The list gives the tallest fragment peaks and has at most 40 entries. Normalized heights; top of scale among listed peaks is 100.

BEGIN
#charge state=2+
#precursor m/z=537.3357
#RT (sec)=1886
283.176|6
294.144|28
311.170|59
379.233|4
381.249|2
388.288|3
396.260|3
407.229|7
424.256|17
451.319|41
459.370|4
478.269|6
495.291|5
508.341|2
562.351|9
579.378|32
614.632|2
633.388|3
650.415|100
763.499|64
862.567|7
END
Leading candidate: NPVIAQK[TMTpro] (secure)
Elemental formula: C42[13C]7H85N11[15N]2O13
Calculated monoisotopic mass: 1072.6565 Da
Bonds covered: 5 of 6
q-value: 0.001
Source protein: Stress-induced-phosphoprotein 1 (STIP1, P31948)
Peak labels:
* 283.176 = a3
* 294.144 = b3-17
* 311.170 = b3
* 381.249 = internal PVIA
* 396.260 = a4
* 407.229 = b4-17
* 424.256 = b4
* 451.319 = y1
* 478.269 = b5-17
* 495.291 = b5
* 562.351 = y2-17
* 579.378 = y2
* 633.388 = y3-17
* 650.415 = y3
* 763.499 = y4
* 862.567 = y5

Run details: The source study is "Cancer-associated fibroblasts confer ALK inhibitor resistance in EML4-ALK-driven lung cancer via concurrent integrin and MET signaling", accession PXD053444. Species: Homo sapiens. Sample details: run type: fraction series; extract: whole proteome (no phospho-enrichment); tmt channels: vehicle (DMSO) or ALK inhibitor (AL1), monoculture or coculture with fibroblasts, 4 replicates each; fraction: 09. Digestion was done with trypsin. The mass spectrometer used for acquisition was Q Exactive.